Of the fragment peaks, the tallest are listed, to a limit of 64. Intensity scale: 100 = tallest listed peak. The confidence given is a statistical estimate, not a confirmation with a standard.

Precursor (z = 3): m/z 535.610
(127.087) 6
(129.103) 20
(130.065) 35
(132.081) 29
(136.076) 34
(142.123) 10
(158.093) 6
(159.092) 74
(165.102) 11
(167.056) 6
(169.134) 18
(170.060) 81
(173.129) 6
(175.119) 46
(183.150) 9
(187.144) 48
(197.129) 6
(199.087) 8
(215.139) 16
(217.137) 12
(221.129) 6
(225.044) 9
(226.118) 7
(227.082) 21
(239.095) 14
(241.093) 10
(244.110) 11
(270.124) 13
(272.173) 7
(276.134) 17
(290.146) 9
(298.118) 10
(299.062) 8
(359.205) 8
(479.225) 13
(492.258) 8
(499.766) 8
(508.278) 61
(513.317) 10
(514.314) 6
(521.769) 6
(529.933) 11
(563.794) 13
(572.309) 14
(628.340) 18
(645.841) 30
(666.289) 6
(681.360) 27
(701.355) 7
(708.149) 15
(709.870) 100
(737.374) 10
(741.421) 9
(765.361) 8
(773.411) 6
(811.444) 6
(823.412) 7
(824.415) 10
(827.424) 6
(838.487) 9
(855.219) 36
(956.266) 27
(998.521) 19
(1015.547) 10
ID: WGAFQPQMQSLRR
Certainty: 99%
Competing matches: none close
Chemical formula: C71H109N23O18S | Calculated mass: 1603.8042 Da | Bonds covered: 6 of 12 | Protein match: Beta-crystallin B1 (CRYBB1, P53674) | Location: 219-231 | Protein's organism: Homo sapiens
Annotated peaks:
- y1, 175.12
- y8, 1015.55
- y8^2+, 508.28
- y9^2+, 572.31
- y10^2+, 645.84
- y11^2+, 681.36
- y12^2+, 709.87
- b2, 244.11
- y1-NH3, 158.09
- y4-NH3, 514.31
- y6-NH3, 773.41
- y8-NH3, 998.52
- y8-NH3^2+, 499.77
- y9-NH3^2+, 563.79
- y12-NH3^2+, 701.36
- p-NH3^3+, 529.93
- internal GAF, 276.13
- Imm-W, 159.09

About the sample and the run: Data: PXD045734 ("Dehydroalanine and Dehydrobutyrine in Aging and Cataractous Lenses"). The sample was prepared from Homo sapiens. Conditions of this sample: material: lens fiber cells; extract: urea-insoluble fraction; lens region: inner nucleus. Proteins were subjected to digestion with trypsin. Acquisition details: instrument Q Exactive, fragmentation HCD.